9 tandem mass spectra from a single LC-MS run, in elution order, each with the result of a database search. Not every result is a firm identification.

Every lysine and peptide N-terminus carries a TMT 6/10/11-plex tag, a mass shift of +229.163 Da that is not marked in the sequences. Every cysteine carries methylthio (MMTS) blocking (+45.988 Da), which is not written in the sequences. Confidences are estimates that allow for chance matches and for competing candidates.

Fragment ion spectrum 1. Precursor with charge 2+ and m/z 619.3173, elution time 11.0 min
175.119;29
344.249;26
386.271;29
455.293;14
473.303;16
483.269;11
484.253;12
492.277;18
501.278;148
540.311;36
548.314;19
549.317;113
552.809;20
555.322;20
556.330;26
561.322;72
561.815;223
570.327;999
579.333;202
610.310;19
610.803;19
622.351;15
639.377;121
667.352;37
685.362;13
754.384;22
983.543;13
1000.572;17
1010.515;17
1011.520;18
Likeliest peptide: RSPS[Phospho]PGATR
Chance of being right: 0.70
Lower-ranked matches: RS[Phospho]PSPGATR (0.30)
The doubt is over which residue is modified.
Annotation (top candidate):
y1 175.12
b1 386.27
b2-H2O 455.29
b2 473.30
y5-H2O 483.27
y5-NH3 484.25
y5 501.28
parent-H3PO4^2 570.33
parent-H2O^2 610.31
parent-NH3^2 610.80
b4-H3PO4 639.38
y7-H3PO4 667.35
y8-H3PO4 754.38

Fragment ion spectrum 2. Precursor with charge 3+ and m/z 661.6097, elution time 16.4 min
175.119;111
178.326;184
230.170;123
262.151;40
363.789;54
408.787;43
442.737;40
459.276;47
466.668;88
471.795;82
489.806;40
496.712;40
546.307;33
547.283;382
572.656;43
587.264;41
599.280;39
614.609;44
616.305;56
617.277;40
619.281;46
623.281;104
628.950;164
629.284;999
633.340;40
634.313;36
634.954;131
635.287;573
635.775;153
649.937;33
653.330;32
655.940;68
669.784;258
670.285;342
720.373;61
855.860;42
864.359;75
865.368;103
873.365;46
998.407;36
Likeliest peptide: TQSSSCERDS[Phospho]PSTSR
Chance of being right: 0.98
Lower-ranked matches: none in contention
Annotation:
y1 175.12
tag ion 230.17
y2 262.15
b2 459.28
b3 546.31
y5 547.28
parent-H3PO4^3 628.95
b4 633.34
b10-H3PO4^2 669.78
b10-H3PO4^2 isotope 670.29
b5 720.37
b14-H3PO4^2 855.86
b7 998.41

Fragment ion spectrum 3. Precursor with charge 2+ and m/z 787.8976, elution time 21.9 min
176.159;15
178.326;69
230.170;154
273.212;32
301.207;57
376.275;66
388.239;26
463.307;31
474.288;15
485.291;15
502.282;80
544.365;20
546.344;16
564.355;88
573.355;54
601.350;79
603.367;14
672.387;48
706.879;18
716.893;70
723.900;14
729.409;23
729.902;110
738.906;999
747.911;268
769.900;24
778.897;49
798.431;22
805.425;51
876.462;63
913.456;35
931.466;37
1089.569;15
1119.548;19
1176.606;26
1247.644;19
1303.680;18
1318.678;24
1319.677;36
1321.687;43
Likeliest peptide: ASNVAGS[Phospho]DTSK
Chance of being right: 0.90
Lower-ranked matches: ASNVAGSDT[Phospho]SK (0.05)
The doubt is over which residue is modified.
Annotation (top candidate):
tag ion 230.17
a1 273.21
b1 301.21
y1 376.28
b2 388.24
y2 463.31
a3 474.29
b3 502.28
y3-H2O 546.34
y3 564.36
a4 573.36
b4 601.35
b5 672.39
b6 729.41
parent-H3PO4^2 738.91
b7-H3PO4 798.43
y6-H3PO4 805.43
y7-H3PO4 876.46
b8-H3PO4 913.46
y9-H3PO4 1089.57
y10-H3PO4 1176.61

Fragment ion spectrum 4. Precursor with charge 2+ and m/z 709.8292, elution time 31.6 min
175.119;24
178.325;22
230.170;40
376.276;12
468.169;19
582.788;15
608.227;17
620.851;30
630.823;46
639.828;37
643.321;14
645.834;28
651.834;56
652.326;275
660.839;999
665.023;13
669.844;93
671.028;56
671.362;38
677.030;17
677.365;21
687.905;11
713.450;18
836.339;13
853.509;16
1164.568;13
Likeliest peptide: VRVEAS[Phospho]GCSR
Chance of being right: 0.90
Lower-ranked matches: none in contention
Annotation:
y1 175.12
tag ion 230.17
y4 468.17
y6-H3PO4 608.23
parent-H3PO4^2 660.84
b4 713.45
y8-H3PO4 836.34
b6-H3PO4 853.51

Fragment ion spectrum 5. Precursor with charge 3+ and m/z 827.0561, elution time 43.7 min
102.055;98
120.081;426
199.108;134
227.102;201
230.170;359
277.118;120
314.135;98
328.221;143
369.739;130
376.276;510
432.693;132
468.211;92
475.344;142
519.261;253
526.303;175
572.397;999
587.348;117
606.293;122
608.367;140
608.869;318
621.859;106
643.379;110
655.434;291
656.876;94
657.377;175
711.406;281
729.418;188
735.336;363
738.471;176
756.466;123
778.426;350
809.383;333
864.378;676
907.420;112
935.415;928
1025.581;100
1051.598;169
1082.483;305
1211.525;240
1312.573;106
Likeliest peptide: SSDSEEAFETPESTT[Phospho]PVK
Chance of being right: 0.95
Lower-ranked matches: none in contention
Annotation:
E immonium 102.06
F immonium 120.08
internal-TP 199.11
internal-PE 227.10
tag ion 230.17
internal-FE 277.12
internal-PES 314.14
y4-H3PO4^2 328.22
y1 376.28
y2 475.34
b3 519.26
y3 572.40
b4 606.29
y4-H3PO4 655.43
b5 735.34
b6 864.38
a7 907.42
b7 935.42
b8 1082.48
b9 1211.53
b10 1312.57

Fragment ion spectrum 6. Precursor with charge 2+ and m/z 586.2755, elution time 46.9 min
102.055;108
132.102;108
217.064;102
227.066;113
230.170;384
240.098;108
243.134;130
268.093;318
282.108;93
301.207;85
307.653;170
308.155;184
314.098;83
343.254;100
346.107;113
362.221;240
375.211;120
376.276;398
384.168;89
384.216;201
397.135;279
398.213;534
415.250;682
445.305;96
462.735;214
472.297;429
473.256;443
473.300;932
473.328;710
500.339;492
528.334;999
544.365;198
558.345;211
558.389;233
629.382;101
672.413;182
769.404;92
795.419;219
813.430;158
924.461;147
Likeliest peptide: ANITS[Phospho]DEL
Chance of being right: 0.99
Lower-ranked matches: none in contention
Annotation:
E immonium 102.06
y1 132.10
tag ion 230.17
y2-H2O 243.13
b1 301.21
b2 415.25
a3 500.34
b3 528.33
b4 629.38
b6-H3PO4 813.43

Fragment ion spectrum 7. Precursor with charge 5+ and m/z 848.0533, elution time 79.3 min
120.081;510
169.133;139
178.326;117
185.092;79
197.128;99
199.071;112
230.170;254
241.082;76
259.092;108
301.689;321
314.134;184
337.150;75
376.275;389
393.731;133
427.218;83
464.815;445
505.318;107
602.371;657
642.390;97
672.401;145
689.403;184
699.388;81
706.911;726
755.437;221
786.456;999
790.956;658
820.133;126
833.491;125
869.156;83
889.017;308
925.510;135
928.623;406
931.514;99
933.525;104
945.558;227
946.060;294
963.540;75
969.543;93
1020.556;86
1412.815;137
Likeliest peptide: KILDPNSGEPAPVLSS[Phospho]PTPTDLSTFLSFPSPEK
Chance of being right: 0.35
Lower-ranked matches: KILDPNSGEPAPVLSSPT[Phospho]PTDLSTFLSFPSPEK (0.20); KILDPNSGEPAPVLSSPTPTDLS[Phospho]TFLSFPSPEK (0.10); KILDPNSGEPAPVLSSPTPTDLST[Phospho]FLSFPSPEK (0.05)
The doubt is over which residue is modified.
Annotation (top candidate):
F immonium 120.08
internal-PV-CO 169.13
internal-PS 185.09
internal-PV 197.13
tag ion 230.17
y3^2 301.69
internal-PTD 314.13
y1 376.28
y5^2 393.73
internal-PTDL 427.22
b4^2 464.82
y2 505.32
y3 602.37
b8^2 642.39
y4 689.40
b9^2 706.91
b10^2 755.44
y5 786.46
b11^2 790.96
b13^2 889.02
b4 928.62
y6 933.53
b14^2 945.56
b14^2 isotope 946.06
y7 1020.56
b9 1412.82

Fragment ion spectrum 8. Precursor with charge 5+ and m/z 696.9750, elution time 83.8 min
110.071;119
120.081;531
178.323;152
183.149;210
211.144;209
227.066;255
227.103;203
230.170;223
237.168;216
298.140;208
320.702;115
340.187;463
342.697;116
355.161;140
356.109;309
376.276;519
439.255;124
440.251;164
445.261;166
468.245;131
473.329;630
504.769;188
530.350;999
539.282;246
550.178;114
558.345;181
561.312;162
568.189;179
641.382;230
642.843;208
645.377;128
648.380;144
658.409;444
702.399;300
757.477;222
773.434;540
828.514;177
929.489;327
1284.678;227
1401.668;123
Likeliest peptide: GSALSGASS[Phospho]PLYPLEVSFLPEAGLAVQGPK
Chance of being right: 0.65
Lower-ranked matches: GSALSGAS[Phospho]SPLYPLEVSFLPEAGLAVQGPK (0.15)
The doubt is over which residue is modified.
Annotation (top candidate):
F immonium 120.08
internal-PL-CO 183.15
internal-PL 211.14
internal-PE 227.10
tag ion 230.17
y2^2 237.17
internal-PEA 298.14
internal-PLE 340.19
internal-PEAG 355.16
y1 376.28
internal-PLEV 439.26
b3 445.26
internal-PEAGL 468.25
y2 473.33
y3 530.35
internal-PEAGLA 539.28
b4 558.35
y4-NH3 641.38
b5 645.38
y11^2 648.38
y4 658.41
b6 702.40
y5 757.48
b7 773.43
y6 828.51
b9-H3PO4 929.49

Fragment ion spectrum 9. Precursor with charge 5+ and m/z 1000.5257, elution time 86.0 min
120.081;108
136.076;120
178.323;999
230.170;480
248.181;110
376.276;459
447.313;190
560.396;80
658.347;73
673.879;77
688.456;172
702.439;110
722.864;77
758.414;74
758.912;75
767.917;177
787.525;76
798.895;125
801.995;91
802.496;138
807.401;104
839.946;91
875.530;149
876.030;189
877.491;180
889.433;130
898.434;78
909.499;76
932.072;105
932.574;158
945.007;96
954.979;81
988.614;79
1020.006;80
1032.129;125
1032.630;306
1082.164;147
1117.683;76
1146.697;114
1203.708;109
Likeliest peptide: KLSDFGQETSYIEDNS[Phospho]NQNGAVSLIFSLKEEVGALAK
Chance of being right: 0.25
Lower-ranked matches: KLSDFGQETS[Phospho]YIEDNSNQNGAVSLIFSLKEEVGALAK (0.25); KLS[Phospho]DFGQETSYIEDNSNQNGAVSLIFSLKEEVGALAK (0.15); KLSDFGQET[Phospho]SYIEDNSNQNGAVSLIFSLKEEVGALAK (0.15)
The doubt is over which residue is modified.
Annotation (top candidate):
F immonium 120.08
Y immonium 136.08
tag ion 230.17
y1 376.28
y2 447.31
y3 560.40
b8-NH3^2 673.88
y5 688.46
b10-NH3^2 767.92
y6 787.53
y11^2 802.00
y11^2 isotope 802.50
y12^2 875.53
y12^2 isotope 876.03
y13^2 932.07
y13^2 isotope 932.57
y14^2 988.61
y15^2 1032.13

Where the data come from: The specimen is from Mus musculus. Sample details: strain: C57BL/6J; material: quadriceps muscle; extract: TiO2 phosphopeptide enrichment (acetyl-lysine flow-through); sex: male; mixed groups: young, aged, aged + Corylin, pooled reference. Proteolytic enzyme: trypsin. Mass spectrometer: Orbitrap Fusion Lumos.